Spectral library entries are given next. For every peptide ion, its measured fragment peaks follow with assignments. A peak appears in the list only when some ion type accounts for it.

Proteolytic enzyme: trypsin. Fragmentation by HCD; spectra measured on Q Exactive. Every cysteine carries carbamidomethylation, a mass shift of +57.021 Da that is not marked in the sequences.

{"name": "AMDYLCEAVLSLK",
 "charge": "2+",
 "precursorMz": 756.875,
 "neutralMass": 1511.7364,
 "mz": [129.102, 130.086, 133.043, 136.076, 143.118, 147.113, 171.113, 173.129, 175.090, 185.165, 201.123, 203.085, 213.160, 246.127, 247.074, 249.160, 251.103, 260.197, 274.123, 277.155, 279.098, 290.081, 300.156, 318.112, 347.228, 361.118, 392.181, 410.138, 453.179, 460.184, 460.312, 474.201, 481.174, 559.381, 630.419, 759.463, 919.490, 1032.576, 1195.645],
 "y": [33.5, 17.3, 6.8, 65.1, 7.3, 29.9, 10.5, 10.3, 76.5, 9.6, 10.9, 52.3, 10.2, 7.7, 31.8, 19.4, 44.0, 13.5, 9.2, 6.4, 24.1, 10.0, 7.7, 100.0, 43.0, 37.9, 16.4, 8.5, 18.8, 14.9, 46.5, 11.6, 7.2, 16.9, 21.5, 20.6, 73.0, 45.9, 12.3],
 "ann": ["y1-H2O", "y1-NH3", "imm. C(cam)", "imm. Y", "internal AV-CO", "y1", "internal AV", "internal LS-CO", "a2", "internal VL-CO", "internal LS", "b2", "internal VL", "internal LC-CO", "internal MD", "internal YL-CO", "internal DY-CO", "y2", "internal LC", "internal YL", "internal DY", "internal CE", "internal EAV", "b3", "y3", "internal CEA", "internal DYL", "internal MDY", "a4", "internal CEAV", "y4", "internal LCEA", "b4", "y5", "y6", "y7", "y8", "y9", "y10"]}
Reliability: very high

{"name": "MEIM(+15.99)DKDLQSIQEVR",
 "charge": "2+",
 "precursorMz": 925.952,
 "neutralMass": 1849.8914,
 "mz": [261.091, 274.188, 374.172, 731.404, 859.473, 893.959, 972.548, 1087.580, 1215.672, 1330.694],
 "y": [100.0, 40.2, 32.0, 40.5, 42.8, 37.7, 48.8, 59.7, 43.1, 29.8],
 "ann": ["b2", "y2", "b3", "y6", "y7", "parent-CH4SO^2+", "y8", "y9", "y10", "y11"]}
Reliability: very high

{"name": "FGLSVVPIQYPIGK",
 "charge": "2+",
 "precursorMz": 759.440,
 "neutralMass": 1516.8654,
 "mz": [120.081, 129.102, 130.086, 136.076, 147.113, 187.108, 204.134, 205.097, 240.134, 258.145, 268.167, 286.177, 318.182, 339.203, 387.202, 414.271, 438.273, 458.273, 486.272, 502.266, 577.336, 688.364, 705.392, 915.531, 1014.600],
 "y": [47.5, 29.6, 9.8, 16.5, 11.9, 11.3, 27.8, 25.8, 14.6, 15.5, 13.7, 8.4, 9.8, 50.7, 18.6, 100.0, 8.5, 12.7, 13.9, 21.2, 28.6, 8.2, 12.1, 88.1, 25.8],
 "ann": ["imm. F", "y1-H2O", "y1-NH3", "imm. Y", "y1", "y2-NH3", "y2", "b2", "internal GLS-H2O", "internal GLS", "internal PIG", "internal SVV", "b3", "internal PIQ", "b4-H2O", "y4", "internal VPIQ", "y8^2+", "b5-H2O", "internal PIQY", "y5", "y6-NH3", "y6", "y8", "y9"]}
Reliability: very high

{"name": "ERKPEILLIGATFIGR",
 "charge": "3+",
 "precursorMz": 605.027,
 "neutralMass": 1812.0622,
 "mz": [120.081, 171.113, 175.119, 199.180, 226.155, 227.176, 232.140, 249.123, 368.210, 377.220, 424.754, 433.758, 492.293, 593.342, 640.341, 664.378, 721.399, 753.424, 834.483, 838.510, 866.508, 947.566, 951.604, 979.591],
 "y": [96.9, 6.1, 11.4, 28.1, 16.4, 11.5, 5.7, 15.7, 8.0, 7.5, 8.7, 10.4, 13.6, 17.1, 12.9, 17.0, 100.0, 16.8, 43.1, 8.2, 19.2, 21.2, 10.1, 15.6],
 "ann": ["imm. F", "internal IG", "y1", "internal IL-CO", "internal KP", "internal IL", "y2", "internal TF", "b6-H2O^2+", "b6^2+", "b7-H2O^2+", "b7^2+", "y4", "y5", "b5", "y6", "y7", "b6", "y8", "a7", "b7", "y9", "a8", "b8"]}
Reliability: very high

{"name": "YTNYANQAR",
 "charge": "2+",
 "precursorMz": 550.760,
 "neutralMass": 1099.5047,
 "mz": [136.076, 175.119, 207.113, 216.098, 235.108, 237.123, 243.109, 246.157, 247.108, 250.119, 265.118, 278.115, 349.150, 357.190, 361.150, 374.213, 471.232, 488.257, 542.269, 559.296, 722.359, 819.377, 836.401, 920.425],
 "y": [100.0, 16.4, 3.0, 2.8, 2.4, 28.7, 3.0, 7.4, 6.8, 6.0, 9.6, 2.2, 2.8, 2.9, 4.3, 6.8, 3.5, 16.4, 2.8, 38.9, 33.5, 6.1, 18.0, 2.4],
 "ann": ["imm. Y", "y1", "internal YA-CO", "internal TN", "internal YA", "a2", "internal NQ", "y2", "b2-H2O", "internal NY-CO", "b2", "internal NY", "internal NYA", "y3-NH3", "b3-H2O", "y3", "y4-NH3", "y4", "y5-NH3", "y5", "y6", "y7-NH3", "y7", "y8-NH3"]}
Reliability: very high